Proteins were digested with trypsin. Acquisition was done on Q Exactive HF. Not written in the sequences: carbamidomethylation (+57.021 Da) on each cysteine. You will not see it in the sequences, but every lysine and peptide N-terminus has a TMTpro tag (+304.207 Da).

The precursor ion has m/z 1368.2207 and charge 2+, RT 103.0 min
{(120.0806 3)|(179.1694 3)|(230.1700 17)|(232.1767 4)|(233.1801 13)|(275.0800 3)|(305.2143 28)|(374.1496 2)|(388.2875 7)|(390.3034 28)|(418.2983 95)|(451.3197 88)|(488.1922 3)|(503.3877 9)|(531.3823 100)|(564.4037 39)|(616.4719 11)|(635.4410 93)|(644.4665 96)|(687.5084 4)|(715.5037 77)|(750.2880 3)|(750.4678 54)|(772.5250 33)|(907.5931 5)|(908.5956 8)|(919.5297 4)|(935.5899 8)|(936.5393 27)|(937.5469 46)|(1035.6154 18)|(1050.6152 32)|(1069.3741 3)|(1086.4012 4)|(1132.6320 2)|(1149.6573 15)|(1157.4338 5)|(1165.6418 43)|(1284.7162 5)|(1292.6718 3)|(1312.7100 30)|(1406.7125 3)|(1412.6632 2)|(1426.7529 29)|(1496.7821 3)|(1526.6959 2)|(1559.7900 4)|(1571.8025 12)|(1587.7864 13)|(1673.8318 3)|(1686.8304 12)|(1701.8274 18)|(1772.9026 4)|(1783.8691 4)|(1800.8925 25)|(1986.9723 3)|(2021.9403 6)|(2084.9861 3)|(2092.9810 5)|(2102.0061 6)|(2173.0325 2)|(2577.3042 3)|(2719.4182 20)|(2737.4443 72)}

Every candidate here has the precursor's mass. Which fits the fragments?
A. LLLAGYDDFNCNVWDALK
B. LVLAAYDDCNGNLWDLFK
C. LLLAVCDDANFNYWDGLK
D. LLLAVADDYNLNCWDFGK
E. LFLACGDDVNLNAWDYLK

A, LLLAGYDDFNCNVWDALK. b and y ions matched in the spectrum: 17 for A, 6 for B, 6 for C, 5 for D and 4 for E.

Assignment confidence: secure, 99%
Fragment annotation:
451.3197: y1 +K
564.4037: y2 +L
635.4410: y3 +A
750.4678: y4 +D
936.5393: y5 +W
1035.6154: y6 +V
1149.6573: y7 +N
418.2983: b1 +L
531.3823: b2 +L
644.4665: b3 +L
715.5037: b4 +A
772.5250: b5 +G
935.5899: b6 +Y
1050.6152: b7 +D
1165.6418: b8 +D
1312.7100: b9 +F
1426.7529: b10 +N
1132.6320: y7-NH3
1292.6718: y8-NH3
1406.7125: y9-NH3
390.3034: a1
503.3877: a2
616.4719: a3
687.5084: a4
907.5931: a6
1284.7162: a9
275.0800: internal-NC
374.1496: internal-CNV
488.1922: internal-NCNV
120.0806: imm. F
305.2143: whole tag